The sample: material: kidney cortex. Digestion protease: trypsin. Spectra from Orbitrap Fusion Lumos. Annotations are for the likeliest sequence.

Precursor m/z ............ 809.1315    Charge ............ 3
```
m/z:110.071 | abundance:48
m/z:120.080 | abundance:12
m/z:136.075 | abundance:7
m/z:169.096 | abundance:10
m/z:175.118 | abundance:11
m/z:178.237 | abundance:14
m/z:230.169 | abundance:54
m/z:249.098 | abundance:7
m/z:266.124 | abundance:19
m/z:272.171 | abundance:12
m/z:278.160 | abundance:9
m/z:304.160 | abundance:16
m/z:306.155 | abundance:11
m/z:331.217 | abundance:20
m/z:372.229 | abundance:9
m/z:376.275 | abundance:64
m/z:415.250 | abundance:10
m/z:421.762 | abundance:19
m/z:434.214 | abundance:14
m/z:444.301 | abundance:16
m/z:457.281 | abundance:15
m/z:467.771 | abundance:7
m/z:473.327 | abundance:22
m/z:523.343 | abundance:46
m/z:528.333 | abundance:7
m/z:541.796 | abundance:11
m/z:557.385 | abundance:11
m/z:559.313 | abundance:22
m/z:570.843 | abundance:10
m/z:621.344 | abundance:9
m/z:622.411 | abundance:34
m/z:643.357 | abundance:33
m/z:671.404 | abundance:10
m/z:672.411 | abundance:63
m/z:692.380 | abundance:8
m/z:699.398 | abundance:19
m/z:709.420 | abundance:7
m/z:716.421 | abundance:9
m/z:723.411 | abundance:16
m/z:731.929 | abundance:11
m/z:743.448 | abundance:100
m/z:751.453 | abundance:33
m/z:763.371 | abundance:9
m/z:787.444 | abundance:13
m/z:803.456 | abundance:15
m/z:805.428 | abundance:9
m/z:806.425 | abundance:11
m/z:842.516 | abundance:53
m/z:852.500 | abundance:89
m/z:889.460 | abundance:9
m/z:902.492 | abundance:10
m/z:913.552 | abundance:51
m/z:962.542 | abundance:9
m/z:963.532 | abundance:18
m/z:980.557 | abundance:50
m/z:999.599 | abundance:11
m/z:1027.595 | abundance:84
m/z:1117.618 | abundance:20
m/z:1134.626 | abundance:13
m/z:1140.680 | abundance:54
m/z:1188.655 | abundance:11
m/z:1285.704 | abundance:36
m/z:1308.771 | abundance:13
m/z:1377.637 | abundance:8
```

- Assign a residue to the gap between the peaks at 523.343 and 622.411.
  The residue matching the gap of 99.068 is valine (V), residue mass 99.068.

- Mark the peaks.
  y1 = 376.275; y2 = 523.343; y3 = 622.411; y4 = 751.453; y5 = 852.500; y6 = 980.557; y7 = 1117.618; y7^2+ = 559.313; y8 = 1188.655; y9 = 1285.704; y9^2+ = 643.357; b1 = 331.217; b2 = 444.301; b3 = 557.385; b4 = 672.411; b5 = 743.448; b6 = 842.516; b7 = 913.552; b8 = 1027.595; b9 = 1140.680; b11 = 1308.771; b12^2+ = 723.411; b13^2+ = 787.444; b15^2+ = 902.492; y6-18 = 962.542; y6-17 = 963.532; a8 = 999.599; parent-17^3+ = 803.456; internal PA = 169.096; internal HQ = 266.124; internal PAH = 306.155; internal PAHQ = 434.214; imm(H) = 110.071; imm(F) = 120.080; tag ion = 230.169

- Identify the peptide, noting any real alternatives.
  (+229.16)-TLLDAVANLPAHQTEVFK(+229.16)
Confidence: 99%

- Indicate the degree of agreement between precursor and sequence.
  The error is -2.3 ppm, given a calculated m/z of 809.1334.